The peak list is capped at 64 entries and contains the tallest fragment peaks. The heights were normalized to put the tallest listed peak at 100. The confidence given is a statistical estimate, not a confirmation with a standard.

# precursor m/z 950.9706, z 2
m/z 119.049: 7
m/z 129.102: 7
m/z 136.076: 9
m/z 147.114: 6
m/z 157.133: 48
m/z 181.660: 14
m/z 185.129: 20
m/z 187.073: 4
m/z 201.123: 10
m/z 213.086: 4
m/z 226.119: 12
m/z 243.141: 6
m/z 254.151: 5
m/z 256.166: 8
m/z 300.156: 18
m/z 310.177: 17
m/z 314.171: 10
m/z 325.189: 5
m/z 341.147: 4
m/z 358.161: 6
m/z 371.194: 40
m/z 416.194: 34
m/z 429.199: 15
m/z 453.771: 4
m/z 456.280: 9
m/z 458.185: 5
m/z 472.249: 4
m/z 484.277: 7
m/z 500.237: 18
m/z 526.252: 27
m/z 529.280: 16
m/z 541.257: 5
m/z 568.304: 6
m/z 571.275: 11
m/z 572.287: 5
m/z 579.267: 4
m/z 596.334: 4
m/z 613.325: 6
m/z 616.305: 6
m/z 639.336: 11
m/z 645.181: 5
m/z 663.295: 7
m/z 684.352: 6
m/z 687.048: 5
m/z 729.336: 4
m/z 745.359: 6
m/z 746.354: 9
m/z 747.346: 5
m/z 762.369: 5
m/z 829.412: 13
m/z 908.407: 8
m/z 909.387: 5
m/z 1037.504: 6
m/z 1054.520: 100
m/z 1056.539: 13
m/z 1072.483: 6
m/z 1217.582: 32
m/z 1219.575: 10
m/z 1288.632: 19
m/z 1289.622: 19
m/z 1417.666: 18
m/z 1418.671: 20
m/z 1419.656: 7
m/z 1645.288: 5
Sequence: AIADIEAYPQW(+3.99)ISEYK
How sure: 0.90
Mods: oxidation to kynurenine on W11; Bonds covered: 12 of 15; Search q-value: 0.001; Taxon: Mycobacterium tuberculosis; Precursor neutral mass: 1899.927 Da
Peaks accounted for: 129.10 y1-H2O, 136.08 Y immonium, 147.11 y1, 157.13 a2, 185.13 b2, 187.07 internal AD, 201.12 internal IS, 226.12 internal PQ, 256.17 b3, 300.16 internal IAD, 310.18 y2, 314.17 internal IEA, 358.16 internal DIE, 371.19 b4, 416.19 internal PQW(+3.99), 429.20 internal ADIE, 456.28 a5, 484.28 b5, 526.25 y4, 529.28 internal PQW(+3.99)I, 613.33 b6, 639.34 y5, 684.35 b7, 829.41 y6, 1037.50 y8-NH3, 1054.52 y8, 1217.58 y9, 1288.63 y10, 1417.67 y11, 1418.67 y11 isotope

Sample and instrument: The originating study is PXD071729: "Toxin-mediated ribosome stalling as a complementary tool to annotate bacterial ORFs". organism=Mycobacterium tuberculosis H37Rv. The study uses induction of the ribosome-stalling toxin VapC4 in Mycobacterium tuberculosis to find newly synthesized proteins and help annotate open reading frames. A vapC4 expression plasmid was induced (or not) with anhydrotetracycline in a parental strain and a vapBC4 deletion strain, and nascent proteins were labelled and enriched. For digestion, trypsin was used. Recorded on Orbitrap Eclipse.